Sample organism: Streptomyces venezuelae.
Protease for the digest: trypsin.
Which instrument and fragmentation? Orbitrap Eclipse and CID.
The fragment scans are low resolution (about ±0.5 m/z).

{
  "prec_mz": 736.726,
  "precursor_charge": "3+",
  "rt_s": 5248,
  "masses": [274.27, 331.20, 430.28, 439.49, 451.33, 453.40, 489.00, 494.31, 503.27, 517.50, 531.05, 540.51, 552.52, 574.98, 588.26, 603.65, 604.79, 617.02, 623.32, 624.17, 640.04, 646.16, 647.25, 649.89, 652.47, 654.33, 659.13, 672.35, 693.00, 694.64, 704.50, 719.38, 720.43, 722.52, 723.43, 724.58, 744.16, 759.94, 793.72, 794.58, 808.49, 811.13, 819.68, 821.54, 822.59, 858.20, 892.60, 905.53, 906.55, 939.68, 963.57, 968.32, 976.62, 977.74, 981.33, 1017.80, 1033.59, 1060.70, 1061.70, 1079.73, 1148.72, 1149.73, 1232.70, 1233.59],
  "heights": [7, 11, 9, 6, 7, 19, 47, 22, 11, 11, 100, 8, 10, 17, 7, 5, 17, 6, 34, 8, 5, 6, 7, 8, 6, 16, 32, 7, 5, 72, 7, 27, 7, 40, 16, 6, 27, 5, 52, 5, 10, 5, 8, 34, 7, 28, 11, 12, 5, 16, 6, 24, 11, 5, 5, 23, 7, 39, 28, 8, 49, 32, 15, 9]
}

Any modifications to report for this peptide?
The answer is yes: a TMTpro tag on the N-terminus.

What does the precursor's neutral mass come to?
(m/z − 1.00728) × 3 = 2207.156 Da.

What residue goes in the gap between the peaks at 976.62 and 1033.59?
The residue mass of glycine (G) is 57.02, which matches the gap of 56.97.

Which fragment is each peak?
mz,ion
531.05,y10++
694.64,b11++
793.72,b13++
1148.72,b8
489.00,b6++
722.52,y6
1060.70,y10
821.54,y7
623.32,y5
659.13,b10++
1149.73,b8 13C
858.20,b14++
1061.70,y10 13C
744.16,b12++
719.38,b4
968.32,b16++
1017.80,b17++
494.31,y4
453.40,b5++
574.98,b8++
939.68,b15++
723.43,y6 13C
1232.70,y12
905.53,b5
331.20,y3
503.27,b2
976.62,b6
892.60,y8
517.50,b7++
1233.59,y12 13C
624.17,y5 13C
649.89,b10-H2O++
1033.59,b7
588.26,y11++
720.43,b4 13C
822.59,y7 13C
704.50,y6-H2O
274.27,y2
963.57,y9
652.47,y13++
617.02,y12++
977.74,b6 13C
906.55,b5 13C

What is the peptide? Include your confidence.
[+304.2071]-VVTDWAGDPAAVVEYGVR, 0.99

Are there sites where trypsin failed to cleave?
No missed sites.

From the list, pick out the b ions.
b2, b4, b5, b6, b7, b8, b10, b11, b12, b13, b14, b15, b16 and b17.

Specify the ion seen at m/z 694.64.
That's b11++ at m/z 694.64, in other words the first 11 residues (VVTDWAGDPAA), charge 2+.

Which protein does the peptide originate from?
Dehydratase (DEJ46_15935, A0A5P2AQP4), residues 70 to 87.